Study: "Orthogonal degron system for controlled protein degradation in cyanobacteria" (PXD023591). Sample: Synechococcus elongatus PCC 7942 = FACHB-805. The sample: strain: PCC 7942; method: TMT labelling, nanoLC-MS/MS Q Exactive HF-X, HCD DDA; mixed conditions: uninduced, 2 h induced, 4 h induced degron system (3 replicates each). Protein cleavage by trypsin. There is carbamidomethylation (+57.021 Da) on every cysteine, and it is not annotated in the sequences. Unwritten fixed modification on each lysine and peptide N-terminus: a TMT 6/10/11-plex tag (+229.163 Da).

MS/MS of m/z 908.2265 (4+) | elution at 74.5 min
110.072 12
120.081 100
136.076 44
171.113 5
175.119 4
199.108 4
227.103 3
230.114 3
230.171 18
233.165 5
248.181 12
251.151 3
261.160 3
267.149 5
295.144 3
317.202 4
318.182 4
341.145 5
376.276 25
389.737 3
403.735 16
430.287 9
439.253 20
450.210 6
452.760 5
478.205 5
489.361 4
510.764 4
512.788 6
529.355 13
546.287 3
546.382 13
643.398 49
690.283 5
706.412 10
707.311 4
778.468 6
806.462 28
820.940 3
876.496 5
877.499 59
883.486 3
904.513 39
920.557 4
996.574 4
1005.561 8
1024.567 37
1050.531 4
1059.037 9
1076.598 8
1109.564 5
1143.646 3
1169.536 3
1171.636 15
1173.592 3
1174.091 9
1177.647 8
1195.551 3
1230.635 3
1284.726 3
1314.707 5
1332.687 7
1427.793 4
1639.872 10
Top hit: SLVNYAFFIGATPENHPDLHTATPTCGIK (0.99)
Modified residues: only the fixed ones; Chemical formula: C159[13C]8H255N39[15N]2O47S; Calculated monoisotopic mass: 3628.8754 Da; Precursor mass error: +0.4 ppm; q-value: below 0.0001; Taxon: Synechococcus elongatus; Precursor neutral mass: 3628.877 Da; Order taken from the database: G10-A11, P13-H16, P17-D18, P24-T25
Ion assignments:
ion	m/z
immonium H	110.072
immonium F	120.081
immonium Y	136.076
int IG	171.113
int TP	199.108
int PE	227.103
int GAT	230.114
cleaved tag	230.171
int FI-CO	233.165
int LH	251.151
int FI	261.160
int FF-CO	267.149
int FF	295.144
b1	317.202
int FIG	318.182
int PEN	341.145
y1	376.276
b2	430.287
y6 2+	452.760
int PENH	478.205
y2	489.361
b3	529.355
y3	546.382
b4	643.398
int PENHPD	690.283
y4	706.412
a5	778.468
b5	806.462
b6	877.499
y6	904.513
a7	996.574
y7	1005.561
b7	1024.567
y17-NH3 2+	1050.531
y17 2+	1059.037
y8	1076.598
y18 2+	1109.564
a8	1143.646
b8	1171.636
y20 2+	1173.592
y20 2+ iso1	1174.091
y9	1177.647
b9	1284.726
y10	1314.707
y11	1427.793
y13	1639.872